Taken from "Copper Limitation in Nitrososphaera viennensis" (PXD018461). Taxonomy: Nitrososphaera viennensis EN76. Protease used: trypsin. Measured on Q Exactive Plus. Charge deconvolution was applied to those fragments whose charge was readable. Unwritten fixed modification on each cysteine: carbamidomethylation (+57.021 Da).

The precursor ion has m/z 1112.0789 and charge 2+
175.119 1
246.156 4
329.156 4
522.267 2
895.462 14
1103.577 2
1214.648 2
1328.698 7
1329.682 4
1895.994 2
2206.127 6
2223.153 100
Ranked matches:
  RGDIIGPADNPPAVAKEFEAR (highly likely)
Explained intensity: 90%
Cleavages seen: 6 of 20
Organism: Nitrososphaera viennensis
Measured neutral mass: 2222.143 Da
Stretches of unproven order: R1-D3, I4-D9, P11-E17, F18-E19
What each peak is:
y1	175.119
y2	246.156
b3	329.156
y4	522.267
b9	895.462
y11	1214.648
y12	1328.698
prec	2223.153